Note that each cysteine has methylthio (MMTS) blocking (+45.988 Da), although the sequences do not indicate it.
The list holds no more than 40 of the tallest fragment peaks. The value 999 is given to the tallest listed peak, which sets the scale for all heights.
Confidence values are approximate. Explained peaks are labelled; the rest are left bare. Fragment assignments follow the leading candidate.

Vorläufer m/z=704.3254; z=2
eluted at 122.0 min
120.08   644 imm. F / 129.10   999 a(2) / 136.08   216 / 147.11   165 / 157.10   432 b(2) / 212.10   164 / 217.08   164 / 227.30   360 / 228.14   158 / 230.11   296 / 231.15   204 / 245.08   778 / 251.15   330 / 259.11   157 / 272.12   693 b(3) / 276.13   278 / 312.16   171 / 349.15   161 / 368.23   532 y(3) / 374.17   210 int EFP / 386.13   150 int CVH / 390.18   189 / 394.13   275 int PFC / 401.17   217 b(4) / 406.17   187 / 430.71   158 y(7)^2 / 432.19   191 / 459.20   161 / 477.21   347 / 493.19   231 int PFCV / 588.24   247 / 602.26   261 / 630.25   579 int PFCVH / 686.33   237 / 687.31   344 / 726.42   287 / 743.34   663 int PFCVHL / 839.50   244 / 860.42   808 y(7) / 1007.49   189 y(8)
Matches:
  GVDEFPFCVHLV (confidence 85%)
  other (confidence 15%)
Residues the ladder does not order: G1-V2, P6-V9, H10-V12

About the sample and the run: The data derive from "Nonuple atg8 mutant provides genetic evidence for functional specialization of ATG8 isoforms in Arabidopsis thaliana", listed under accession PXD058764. Material from Arabidopsis thaliana was analysed. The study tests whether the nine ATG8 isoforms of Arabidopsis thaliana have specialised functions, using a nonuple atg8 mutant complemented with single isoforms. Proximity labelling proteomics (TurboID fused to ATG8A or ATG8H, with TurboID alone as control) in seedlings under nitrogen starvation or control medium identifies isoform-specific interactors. The sample: strain: Col-0; material: seedlings, 7-day-old; extract: streptavidin pull-down of biotinylated proteins, on-bead trypsin digest. The sample was digested using trypsin. Spectra from Orbitrap Exploris 480, fragmentation method HCD.